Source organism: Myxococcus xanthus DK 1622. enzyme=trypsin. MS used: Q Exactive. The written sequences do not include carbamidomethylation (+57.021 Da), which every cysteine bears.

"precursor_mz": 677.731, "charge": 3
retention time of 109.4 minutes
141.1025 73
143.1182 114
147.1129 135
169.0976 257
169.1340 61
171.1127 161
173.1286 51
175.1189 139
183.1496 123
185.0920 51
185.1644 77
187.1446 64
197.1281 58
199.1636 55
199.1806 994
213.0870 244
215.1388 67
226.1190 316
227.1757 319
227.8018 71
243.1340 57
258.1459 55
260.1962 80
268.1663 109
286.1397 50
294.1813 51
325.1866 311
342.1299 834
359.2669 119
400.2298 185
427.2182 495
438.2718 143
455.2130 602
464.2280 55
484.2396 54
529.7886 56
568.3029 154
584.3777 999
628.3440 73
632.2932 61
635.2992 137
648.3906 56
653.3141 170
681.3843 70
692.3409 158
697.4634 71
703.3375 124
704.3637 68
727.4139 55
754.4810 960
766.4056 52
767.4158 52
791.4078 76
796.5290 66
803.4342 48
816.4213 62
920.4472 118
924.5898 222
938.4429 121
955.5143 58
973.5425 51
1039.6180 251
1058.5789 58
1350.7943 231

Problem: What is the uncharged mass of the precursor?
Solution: That works out to 2030.171 Da: (m/z − 1.00728) × 3.

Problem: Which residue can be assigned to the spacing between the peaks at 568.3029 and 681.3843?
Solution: Between the peaks lies a gap of 113.0814, matching leucine or isoleucine (L/I), for which the residue mass is 113.0841.

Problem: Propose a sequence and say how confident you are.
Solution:
* IIPDEIPTIDGLGLPQVLK	near certain, 99%

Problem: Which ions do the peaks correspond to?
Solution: 143.1182 -> int. GL-28, 147.1129 -> y1, 171.1127 -> int. GL, 185.0920 -> int. PD-28, 187.1446 -> int. TI-28, 197.1281 -> int. TI-18, 199.1806 -> a2, 213.0870 -> int. PD, 215.1388 -> int. TI, 226.1190 -> int. PQ, 227.1757 -> b2, 243.1340 -> int. EI, 260.1962 -> y2, 268.1663 -> int. GLP, 286.1397 -> int. IDG, 325.1866 -> int. PQV, 342.1299 -> int. PDE, 359.2669 -> y3, 427.2182 -> int. PTID, 438.2718 -> int. LPQV, 455.2130 -> int. IPDE, 484.2396 -> int. PTIDG, 568.3029 -> b5, 584.3777 -> y5, 653.3141 -> int. PDEIPT, 681.3843 -> b6, 697.4634 -> y6, 754.4810 -> y7, 924.5898 -> y9, 1039.6180 -> y10, 1350.7943 -> y13